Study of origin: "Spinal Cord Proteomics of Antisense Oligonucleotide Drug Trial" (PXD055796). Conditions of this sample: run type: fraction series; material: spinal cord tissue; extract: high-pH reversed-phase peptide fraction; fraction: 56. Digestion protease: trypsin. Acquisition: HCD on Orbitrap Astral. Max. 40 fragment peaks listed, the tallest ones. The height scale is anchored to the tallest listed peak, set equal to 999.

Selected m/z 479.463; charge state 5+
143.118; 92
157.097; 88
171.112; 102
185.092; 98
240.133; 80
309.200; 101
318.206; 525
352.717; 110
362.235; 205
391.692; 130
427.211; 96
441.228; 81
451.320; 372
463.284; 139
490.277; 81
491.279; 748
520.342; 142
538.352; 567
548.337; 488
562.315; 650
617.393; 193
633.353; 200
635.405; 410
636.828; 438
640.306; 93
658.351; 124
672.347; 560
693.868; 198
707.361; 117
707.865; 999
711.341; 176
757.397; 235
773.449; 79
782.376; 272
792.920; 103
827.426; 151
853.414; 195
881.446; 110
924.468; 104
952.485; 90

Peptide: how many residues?
Peptide length = 19 residues.

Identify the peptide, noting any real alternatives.
(+304.21)-GEAAAERPGEAAVASSPSK(+304.21) (0.99)

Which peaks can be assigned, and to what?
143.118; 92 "int AV-CO"
157.097; 88 "int SP-CO"
171.112; 102 "int AV"
185.092; 98 "int SP"
240.133; 80 "none"
309.200; 101 "y3-H2O++"
318.206; 525 "y3++"
352.717; 110 "y4-H2O++"
362.235; 205 "b1"
391.692; 130 "none"
427.211; 96 "none"
441.228; 81 "none"
451.320; 372 "y1"
463.284; 139 "a2"
490.277; 81 "none"
491.279; 748 "b2"
520.342; 142 "y2-H2O"
538.352; 567 "y2"
548.337; 488 "none"
562.315; 650 "b3"
617.393; 193 "y3-H2O"
633.353; 200 "b4"
635.405; 410 "y3"
636.828; 438 "b10++"
640.306; 93 "none"
658.351; 124 "none"
672.347; 560 "b11++"
693.868; 198 "none"
707.361; 117 "none"
707.865; 999 "b12++"
711.341; 176 "none"
757.397; 235 "b13++"
773.449; 79 "none"
782.376; 272 "none"
792.920; 103 "b14++"
827.426; 151 "b15-H2O++"
853.414; 195 "none"
881.446; 110 "none"
924.468; 104 "none"
952.485; 90 "none"

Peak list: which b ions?
b1, b2, b3, b4, b10, b11, b12, b13 and b14.

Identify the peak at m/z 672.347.
m/z 672.347 represents b11++, namely the first 11 residues (GEAAAERPGEA), charge 2+.

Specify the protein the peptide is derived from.
Myristoylated alanine-rich C-kinase substrate (MARCKS, P29966), residues 12 to 30.

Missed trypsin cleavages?
No.